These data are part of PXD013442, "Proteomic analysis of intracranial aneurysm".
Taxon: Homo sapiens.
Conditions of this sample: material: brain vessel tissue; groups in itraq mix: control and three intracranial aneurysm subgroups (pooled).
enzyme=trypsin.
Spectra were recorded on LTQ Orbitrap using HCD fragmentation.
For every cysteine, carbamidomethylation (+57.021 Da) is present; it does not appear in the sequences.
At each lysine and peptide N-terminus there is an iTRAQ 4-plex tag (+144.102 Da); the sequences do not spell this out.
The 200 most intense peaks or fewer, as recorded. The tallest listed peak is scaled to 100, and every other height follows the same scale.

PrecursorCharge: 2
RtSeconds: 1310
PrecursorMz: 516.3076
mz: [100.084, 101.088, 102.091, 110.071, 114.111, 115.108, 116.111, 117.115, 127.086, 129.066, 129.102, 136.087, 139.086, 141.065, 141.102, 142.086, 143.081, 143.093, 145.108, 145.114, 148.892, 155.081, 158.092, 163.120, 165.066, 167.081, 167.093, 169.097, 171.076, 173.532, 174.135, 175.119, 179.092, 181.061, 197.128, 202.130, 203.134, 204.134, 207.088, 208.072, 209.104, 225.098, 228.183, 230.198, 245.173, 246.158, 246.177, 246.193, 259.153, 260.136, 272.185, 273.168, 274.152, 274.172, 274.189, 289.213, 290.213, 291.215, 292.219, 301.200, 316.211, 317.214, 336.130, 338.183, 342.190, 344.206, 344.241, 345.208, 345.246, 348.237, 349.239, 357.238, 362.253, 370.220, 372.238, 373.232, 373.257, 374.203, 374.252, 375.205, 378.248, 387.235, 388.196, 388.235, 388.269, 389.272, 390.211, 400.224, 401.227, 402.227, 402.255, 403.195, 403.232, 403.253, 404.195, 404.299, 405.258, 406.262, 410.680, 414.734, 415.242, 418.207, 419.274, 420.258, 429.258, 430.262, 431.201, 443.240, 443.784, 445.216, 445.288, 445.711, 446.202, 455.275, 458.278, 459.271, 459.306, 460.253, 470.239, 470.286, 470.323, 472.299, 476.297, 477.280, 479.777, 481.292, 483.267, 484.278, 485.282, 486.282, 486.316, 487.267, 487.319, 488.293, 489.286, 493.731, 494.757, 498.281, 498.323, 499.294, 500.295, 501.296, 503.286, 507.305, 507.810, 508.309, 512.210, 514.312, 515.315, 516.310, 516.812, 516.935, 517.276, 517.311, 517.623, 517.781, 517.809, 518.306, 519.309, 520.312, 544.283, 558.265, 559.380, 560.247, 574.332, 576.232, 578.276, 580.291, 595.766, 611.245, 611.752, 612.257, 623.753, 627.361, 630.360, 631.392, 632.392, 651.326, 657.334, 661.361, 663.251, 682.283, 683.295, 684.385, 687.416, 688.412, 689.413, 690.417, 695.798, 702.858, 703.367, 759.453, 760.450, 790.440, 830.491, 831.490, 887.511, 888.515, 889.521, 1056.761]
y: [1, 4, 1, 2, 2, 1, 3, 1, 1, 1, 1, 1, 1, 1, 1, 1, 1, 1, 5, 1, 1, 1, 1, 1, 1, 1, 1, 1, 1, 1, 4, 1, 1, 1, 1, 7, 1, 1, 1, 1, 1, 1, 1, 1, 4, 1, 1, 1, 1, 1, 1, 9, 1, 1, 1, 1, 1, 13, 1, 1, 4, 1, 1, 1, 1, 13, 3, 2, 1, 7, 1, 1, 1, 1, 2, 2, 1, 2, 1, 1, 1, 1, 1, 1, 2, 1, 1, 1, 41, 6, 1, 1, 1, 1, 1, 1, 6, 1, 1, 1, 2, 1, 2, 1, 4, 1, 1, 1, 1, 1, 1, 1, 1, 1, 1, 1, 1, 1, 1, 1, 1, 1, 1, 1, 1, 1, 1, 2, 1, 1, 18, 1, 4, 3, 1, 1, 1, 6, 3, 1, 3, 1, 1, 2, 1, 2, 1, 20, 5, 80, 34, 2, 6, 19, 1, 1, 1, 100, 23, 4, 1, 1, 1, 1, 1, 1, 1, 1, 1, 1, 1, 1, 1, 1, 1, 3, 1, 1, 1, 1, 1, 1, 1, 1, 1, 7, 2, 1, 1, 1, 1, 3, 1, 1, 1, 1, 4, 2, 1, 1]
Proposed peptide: GAAGIP(+15.99)GGK - 90%
Mods: oxidation on P6 | Matched intensity: 79% | Backbone bonds with an ion: 8 of 8 | Taxon: Homo sapiens
Fragment assignments: 291.215 [y(1)], 348.237 [y(2)], 405.258 [y(3)], 518.306 [y(4)], 631.392 [y(5)], 688.412 [y(6)], 759.453 [y(7)], 830.491 [y(8)], 202.130 [b(1)], 273.168 [b(2)], 344.206 [b(3)], 401.227 [b(4)], 514.312 [b(5)], 627.361 [b(6)], 684.385 [b(7)], 274.189 [y(1)-NH3], 500.295 [y(4)-H2O], 174.135 [a(1)], 245.173 [a(2)], 316.211 [a(3)], 373.232 [a(4)], 486.316 [a(5)], 507.305 [precursor-H2O^2], 516.310 [precursor^2], 129.066 [int AG], 143.081 [int AA], 171.076 [int P(+15.99)G], 145.108 [tag ion], 114.111 [reporter ion], 115.108 [reporter ion], 116.111 [reporter ion], 117.115 [reporter ion], 203.134 [b(1)+i], 246.177 [a(2)+i], 274.172 [b(2)+i], 292.219 [y(1)+i], 317.214 [a(3)+i], 345.208 [b(3)+i], 349.239 [y(2)+i], 402.227 [b(4)+i], 403.232 [b(4)+2i], 406.262 [y(3)+i], 487.319 [a(5)+i], 501.296 [y(4)-H2O+i], 507.810 [precursor-H2O^2+i], 508.309 [precursor-H2O^2+2i], 515.315 [b(5)+i], 516.812 [precursor^2+i], 517.311 [precursor^2+2i], 517.809 [precursor^2+3i], 519.309 [y(4)+i], 520.312 [y(4)+2i], 632.392 [y(5)+i], 689.413 [y(6)+i], 690.417 [y(6)+2i], 760.450 [y(7)+i], 831.490 [y(8)+i]